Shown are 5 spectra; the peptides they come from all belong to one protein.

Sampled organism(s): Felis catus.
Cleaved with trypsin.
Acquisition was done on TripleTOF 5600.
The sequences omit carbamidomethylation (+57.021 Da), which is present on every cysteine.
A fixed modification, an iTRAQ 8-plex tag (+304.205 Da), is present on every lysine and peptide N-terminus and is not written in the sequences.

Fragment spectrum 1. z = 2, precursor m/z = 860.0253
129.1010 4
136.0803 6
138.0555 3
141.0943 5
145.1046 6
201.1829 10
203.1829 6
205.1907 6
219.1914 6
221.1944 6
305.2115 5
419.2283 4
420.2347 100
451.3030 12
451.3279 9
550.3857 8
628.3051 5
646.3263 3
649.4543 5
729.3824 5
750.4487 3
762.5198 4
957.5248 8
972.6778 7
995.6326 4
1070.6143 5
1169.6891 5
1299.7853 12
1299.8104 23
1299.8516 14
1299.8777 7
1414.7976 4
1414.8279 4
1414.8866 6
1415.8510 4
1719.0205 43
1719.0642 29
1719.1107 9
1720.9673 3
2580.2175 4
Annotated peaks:
305.2115 intact tag
420.2347 b1
550.3857 y2
646.3263 b3
649.4543 y3
729.3824 b4-H2O
957.5248 b6
972.6778 y6
1070.6143 b7
1169.6891 b8
1299.8104 y9
Candidate sequences: {"DPETPIIVVK": 0.99}

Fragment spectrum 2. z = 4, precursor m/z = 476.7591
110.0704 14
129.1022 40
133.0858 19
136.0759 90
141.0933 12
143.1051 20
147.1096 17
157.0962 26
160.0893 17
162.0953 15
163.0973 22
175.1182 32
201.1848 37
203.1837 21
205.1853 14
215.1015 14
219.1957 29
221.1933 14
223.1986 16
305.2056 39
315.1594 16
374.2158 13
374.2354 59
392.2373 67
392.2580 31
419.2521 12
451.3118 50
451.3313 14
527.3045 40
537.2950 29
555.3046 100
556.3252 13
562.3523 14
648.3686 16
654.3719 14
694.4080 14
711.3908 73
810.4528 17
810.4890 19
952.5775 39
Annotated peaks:
129.1022 internal VG-CO
136.0759 imm Y
157.0962 internal VG
215.1015 internal VD
392.2373 b1
451.3118 y1
527.3045 a2
537.2950 b2-H2O
555.3046 b2
562.3523 y2-H2O
654.3719 b3
694.4080 y3
711.3908 b4
810.4528 b5
Candidate sequences: {"SYVGVVDGENEK": 0.99}

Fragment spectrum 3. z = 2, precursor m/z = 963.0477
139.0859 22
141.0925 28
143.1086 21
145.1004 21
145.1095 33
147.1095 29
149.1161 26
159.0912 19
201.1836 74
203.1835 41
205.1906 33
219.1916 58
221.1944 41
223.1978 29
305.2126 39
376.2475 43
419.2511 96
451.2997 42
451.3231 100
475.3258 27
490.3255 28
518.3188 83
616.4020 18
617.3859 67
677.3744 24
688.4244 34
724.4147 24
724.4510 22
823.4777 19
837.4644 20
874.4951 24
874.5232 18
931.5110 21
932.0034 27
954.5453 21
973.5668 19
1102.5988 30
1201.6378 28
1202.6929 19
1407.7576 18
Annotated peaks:
159.0912 imm W
305.2126 intact tag
419.2511 b1
451.3231 y1
490.3255 a2
518.3188 b2
617.3859 b3
688.4244 b4
724.4147 y3
823.4777 y4
874.4951 b6
954.5453 precursor-NH3^2
973.5668 b7
1102.5988 b8
1407.7576 y10
Candidate sequences: {"NVVAGEVEVSWK": 0.99}

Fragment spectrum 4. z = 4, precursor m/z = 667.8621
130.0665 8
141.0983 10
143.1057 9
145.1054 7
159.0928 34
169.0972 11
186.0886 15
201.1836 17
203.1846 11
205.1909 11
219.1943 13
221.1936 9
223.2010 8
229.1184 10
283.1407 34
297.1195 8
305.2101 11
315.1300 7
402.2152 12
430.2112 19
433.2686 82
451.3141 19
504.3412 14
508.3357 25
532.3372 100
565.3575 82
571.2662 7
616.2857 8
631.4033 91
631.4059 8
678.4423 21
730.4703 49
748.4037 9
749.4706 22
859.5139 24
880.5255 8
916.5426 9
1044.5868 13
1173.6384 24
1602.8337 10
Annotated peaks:
159.0928 imm W
169.0972 internal PA
229.1184 internal VE
283.1407 internal PAN
297.1195 internal EGQ-H2O
305.2101 intact tag
315.1300 internal EGQ
433.2686 b1
451.3141 y1
504.3412 a2
508.3357 y2
532.3372 b2
565.3575 y3
616.2857 internal PANFW
631.4059 b3
678.4423 y4
730.4703 b4
748.4037 y11^2
749.4706 y5
859.5139 b5
880.5255 y6
916.5426 b6
1044.5868 b7
1173.6384 b8
1602.8337 b12
Candidate sequences: {"QVVVEGQEPANFWMALGGK": 0.99}

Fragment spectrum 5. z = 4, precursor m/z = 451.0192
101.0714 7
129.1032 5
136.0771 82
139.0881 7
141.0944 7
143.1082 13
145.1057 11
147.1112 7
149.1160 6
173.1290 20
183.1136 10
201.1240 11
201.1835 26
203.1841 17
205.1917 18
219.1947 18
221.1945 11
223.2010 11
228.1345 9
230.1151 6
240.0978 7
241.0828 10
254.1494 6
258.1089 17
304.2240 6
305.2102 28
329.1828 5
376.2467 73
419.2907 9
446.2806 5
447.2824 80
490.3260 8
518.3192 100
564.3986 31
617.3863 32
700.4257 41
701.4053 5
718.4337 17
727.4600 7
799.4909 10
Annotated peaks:
101.0714 imm Q
228.1345 internal VQ
305.2102 intact tag
376.2467 b1
419.2907 a2
447.2824 b2
490.3260 a3
518.3192 b3
564.3986 y2
617.3863 b4
700.4257 b5-H2O
718.4337 b5
727.4600 y3
799.4909 b6-H2O
Candidate sequences: {"AAAVTVQEYLK": 0.99}

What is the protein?
Villin-1 (VIL1, A0ABI7YPH3).

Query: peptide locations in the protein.
NVVAGEVEVSWK (147-158), SYVGVVDGENEK (206-217), QVVVEGQEPANFWMALGGK (583-601), AAAVTVQEYLK (673-683), DPETPIIVVK (690-699).

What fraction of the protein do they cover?
Together they cover 64 out of 827 residues (8%).